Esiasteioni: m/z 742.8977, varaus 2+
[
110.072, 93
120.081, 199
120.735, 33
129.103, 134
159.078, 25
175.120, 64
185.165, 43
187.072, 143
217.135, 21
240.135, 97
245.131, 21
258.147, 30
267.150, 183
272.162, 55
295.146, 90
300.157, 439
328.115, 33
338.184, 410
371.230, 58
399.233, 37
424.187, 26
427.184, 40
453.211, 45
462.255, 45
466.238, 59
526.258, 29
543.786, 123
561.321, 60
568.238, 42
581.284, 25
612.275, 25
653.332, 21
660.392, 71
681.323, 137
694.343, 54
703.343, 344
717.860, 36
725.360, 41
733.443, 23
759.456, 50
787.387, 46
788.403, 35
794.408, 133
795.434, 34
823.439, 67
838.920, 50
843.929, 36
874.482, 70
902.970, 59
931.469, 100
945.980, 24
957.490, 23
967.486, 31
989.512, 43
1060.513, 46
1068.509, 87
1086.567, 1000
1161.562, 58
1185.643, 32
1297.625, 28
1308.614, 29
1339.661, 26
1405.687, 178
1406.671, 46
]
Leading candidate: GELVPDDVVVGMVR (high)
Formula: C64H109N17O21S; Monoisotopic mass: 1483.7705 Da; Error: +7.0 ppm; Share of listed intensity explained: 40%; Bonds covered: 10 of 13; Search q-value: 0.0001; Measured neutral mass: 1483.781 Da; Order taken from the database: G1-E2, G11-V13
Ion assignments: a2 (159.08), y1 (175.12), b2 (187.07), a3 (272.16), b3 (300.16), internal PDD (328.12), internal VPDD (427.18), y4 (462.26), y10^2 (543.79), y5 (561.32), y6 (660.39), y7 (759.46), y8 (874.48), y9 (989.51), y10 (1086.57), y11 (1185.64)
Likely co-fragmented peptide: FFEKTGIPFTEHLIDDYR (3+), giving b2 (295.15), y2 (338.18), b3 (424.19), y3 (453.21), y4 (568.24), b5 (653.33), y5 (681.32), y6 (794.41), b7 (823.44), y7 (931.47), y8 (1060.51), y9 (1161.56), y11 (1405.69)

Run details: The origin of the sample is Desulfofundulus sp. TPOSR. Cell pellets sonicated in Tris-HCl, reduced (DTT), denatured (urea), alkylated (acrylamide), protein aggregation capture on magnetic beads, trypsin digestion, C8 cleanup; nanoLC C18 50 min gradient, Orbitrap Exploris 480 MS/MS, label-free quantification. Recorded for this sample: strain: TPOSR (DSM 110707); genome: GCF_011393055.1; material: cells; treatment: lactate (20 mM) as electron donor; time: mid-exponential phase. Peptides were produced with trypsin as the protease. Instrument: Orbitrap Exploris 480; fragmentation: HCD.